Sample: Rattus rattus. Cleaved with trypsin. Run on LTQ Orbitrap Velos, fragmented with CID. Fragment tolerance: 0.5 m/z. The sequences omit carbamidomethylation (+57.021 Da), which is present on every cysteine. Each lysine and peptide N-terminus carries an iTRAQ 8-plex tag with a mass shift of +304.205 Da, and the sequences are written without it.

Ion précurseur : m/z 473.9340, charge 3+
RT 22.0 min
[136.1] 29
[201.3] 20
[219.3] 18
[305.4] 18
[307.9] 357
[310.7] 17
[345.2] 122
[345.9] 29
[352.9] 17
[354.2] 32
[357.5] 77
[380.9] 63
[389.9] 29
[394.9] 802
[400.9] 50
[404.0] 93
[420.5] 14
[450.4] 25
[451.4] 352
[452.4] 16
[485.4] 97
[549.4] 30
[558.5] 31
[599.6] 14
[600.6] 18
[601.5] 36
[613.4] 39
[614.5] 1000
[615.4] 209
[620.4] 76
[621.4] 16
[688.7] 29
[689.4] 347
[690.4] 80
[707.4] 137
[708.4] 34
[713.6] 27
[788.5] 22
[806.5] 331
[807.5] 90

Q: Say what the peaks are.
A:
y1 +K: 451.4
y2 +Y: 614.5
y2²⁺: 307.9
y3 +V: 713.6
y3²⁺: 357.5
y4²⁺ +S: 400.9
b2 +DE: 549.4
b3 +A: 620.4
b4 +S: 707.4
b4²⁺: 354.2
b5 +V: 806.5
b5²⁺: 404.0
b6²⁺ +Y: 485.4
b4-H2O: 689.4
b4-H2O²⁺: 345.2
b5-H2O: 788.5
b5-H2O²⁺: 394.9
imm. Y: 136.1
y1+i: 452.4
y2+i: 615.4
b3+i: 621.4
b4-H2O+i: 690.4
b4+i: 708.4
b5+i: 807.5

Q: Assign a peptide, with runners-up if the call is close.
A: DEASVYK
Confidence: near certain, 99%

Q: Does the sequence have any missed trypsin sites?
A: There are none.